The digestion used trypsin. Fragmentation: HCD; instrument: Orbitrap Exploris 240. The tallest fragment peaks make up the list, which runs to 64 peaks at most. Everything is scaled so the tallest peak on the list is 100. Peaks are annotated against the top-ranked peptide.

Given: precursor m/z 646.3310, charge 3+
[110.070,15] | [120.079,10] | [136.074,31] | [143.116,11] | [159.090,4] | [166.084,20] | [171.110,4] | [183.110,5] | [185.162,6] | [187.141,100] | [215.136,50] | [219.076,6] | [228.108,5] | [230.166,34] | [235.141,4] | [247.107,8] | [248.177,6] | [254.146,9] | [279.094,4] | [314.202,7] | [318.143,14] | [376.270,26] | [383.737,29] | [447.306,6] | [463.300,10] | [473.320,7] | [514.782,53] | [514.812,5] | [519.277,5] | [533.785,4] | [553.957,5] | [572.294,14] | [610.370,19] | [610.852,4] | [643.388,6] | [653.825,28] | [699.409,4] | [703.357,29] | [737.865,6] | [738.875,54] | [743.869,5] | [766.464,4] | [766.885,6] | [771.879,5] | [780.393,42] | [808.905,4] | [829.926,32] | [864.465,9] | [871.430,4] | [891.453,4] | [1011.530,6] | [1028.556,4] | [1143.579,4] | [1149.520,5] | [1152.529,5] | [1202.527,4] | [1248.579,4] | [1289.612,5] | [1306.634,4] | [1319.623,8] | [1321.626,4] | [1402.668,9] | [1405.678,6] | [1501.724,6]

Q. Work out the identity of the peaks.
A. y1+ at 376.270 | y2+ at 463.300 | y3+ at 610.370 | y4+ at 766.464 | y4++ at 383.737 | y6+ at 1028.556 | y6++ at 514.782 | y7+ at 1143.579 | y7++ at 572.294 | y8+ at 1306.634 | y8++ at 653.825 | y9++ at 703.357 | y10++ at 738.875 | b2+ at 215.136 | b3+ at 314.202 | y5-NH3+ at 864.465 | y6-NH3+ at 1011.530 | y8-NH3+ at 1289.612 | a2+ at 187.141 | int AV-CO at 143.116 | int AV at 171.110 | int M[+15.9949]A at 219.076 | int VM[+15.9949] at 247.107 | int YD at 279.094 | int VM[+15.9949]A at 318.143 | immonium F at 120.079 | immonium Y at 136.074 | intact tag at 230.166

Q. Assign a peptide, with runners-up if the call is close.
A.
#1 TLVM[+15.9949]AVYDFDRFSK[+229.1629] - secure

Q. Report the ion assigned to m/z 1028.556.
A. Identity of m/z 1028.556: y6+ - the last 6 residues (FDRFSK), charge 1+.

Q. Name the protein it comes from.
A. Synaptotagmin-1 (Syt1, P46096), residues 223 to 236.